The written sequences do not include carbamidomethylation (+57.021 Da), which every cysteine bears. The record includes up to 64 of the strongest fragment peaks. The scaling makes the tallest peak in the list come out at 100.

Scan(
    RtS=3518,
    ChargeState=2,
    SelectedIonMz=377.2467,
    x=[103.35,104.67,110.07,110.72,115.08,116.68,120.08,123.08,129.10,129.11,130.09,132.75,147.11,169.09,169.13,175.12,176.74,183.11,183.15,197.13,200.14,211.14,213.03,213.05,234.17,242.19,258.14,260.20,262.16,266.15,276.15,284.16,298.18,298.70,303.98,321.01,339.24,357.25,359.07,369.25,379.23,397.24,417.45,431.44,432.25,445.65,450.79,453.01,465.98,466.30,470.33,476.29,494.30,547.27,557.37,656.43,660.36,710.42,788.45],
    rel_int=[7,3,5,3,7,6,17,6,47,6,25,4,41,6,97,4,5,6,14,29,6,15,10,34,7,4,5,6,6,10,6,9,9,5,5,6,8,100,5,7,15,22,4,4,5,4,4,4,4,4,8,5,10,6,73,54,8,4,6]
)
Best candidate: PVSLPLK [99%]
Modified residues: none
Molecular formula: C36H64N8O9
Precursor mass error: -1.0 ppm
Explained intensity: 73%
Bond coverage: 6 of 6
Peaks accounted for: 129.10 y1-18; 130.09 y1-17; 147.11 y1; 169.13 a2; 183.15 LP-28 internal; 197.13 b2; 211.14 LP internal; 242.19 y2-18; 260.20 y2; 266.15 b3-18; 284.16 b3; 298.18 SLP internal; 339.24 y3-18; 357.25 y3; 369.25 a4; 379.23 b4-18; 397.24 b4; 466.30 a5; 470.33 y4; 476.29 b5-18; 494.30 b5; 557.37 y5; 656.43 y6

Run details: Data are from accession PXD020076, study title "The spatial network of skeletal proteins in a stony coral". The sample material stems from Stylophora pistillata. Bleached skeletal powder cross-linked with BS3 (5 or 10 mM), decalcified in 0.5 M EDTA into soluble and insoluble fractions, SDS-PAGE stacked, in-gel trypsin digestion; C18 reversed-phase LC-MS/MS on Q Exactive HF, cross-link search. Sample details: material: skeleton (cleaned skeletal powder); treatment: BS3 cross-linking; extract: EDTA-soluble skeletal organic matrix. Enzyme: trypsin. The instrument was Q Exactive HF.